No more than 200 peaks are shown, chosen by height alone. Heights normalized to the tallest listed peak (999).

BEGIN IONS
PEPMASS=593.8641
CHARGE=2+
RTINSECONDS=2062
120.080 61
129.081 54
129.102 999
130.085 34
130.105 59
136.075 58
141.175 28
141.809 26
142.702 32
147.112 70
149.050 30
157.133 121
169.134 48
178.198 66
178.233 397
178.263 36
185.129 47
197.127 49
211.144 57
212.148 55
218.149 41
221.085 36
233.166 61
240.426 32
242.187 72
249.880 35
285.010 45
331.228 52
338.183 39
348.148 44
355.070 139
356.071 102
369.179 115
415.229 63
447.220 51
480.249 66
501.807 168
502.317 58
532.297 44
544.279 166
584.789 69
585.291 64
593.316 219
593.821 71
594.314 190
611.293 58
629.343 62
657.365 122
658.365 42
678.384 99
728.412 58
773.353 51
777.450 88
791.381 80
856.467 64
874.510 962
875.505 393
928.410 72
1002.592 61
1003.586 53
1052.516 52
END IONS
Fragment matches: 147.112 [y1] | 218.149 [y2] | 331.228 [y3] | 678.384 [y6] | 777.450 [y7] | 874.510 [y8] | 1002.592 [y9] | 501.807 [y9²⁺] | 185.129 [b2] | 129.102 [y1-H2O] | 157.133 [a2] | 544.279 [internal PVFAE] | 657.365 [internal PVFAEL] | 120.080 [F immonium] | 130.105 [y1-H2O isotope] | 658.365 [internal PVFAEL isotope]
Assignment: ALKPVFAELAK - high
PTMs: none
Elemental formula: C57H95N13O14
Precursor error: +1.3 ppm
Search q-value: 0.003

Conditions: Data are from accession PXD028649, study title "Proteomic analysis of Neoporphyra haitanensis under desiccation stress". The material is from Pyropia haitanensis. The sample: material: thalli; treatment: hydrated (control). Cleaved with trypsin. Fragmentation by HCD; spectra measured on Orbitrap Fusion Lumos.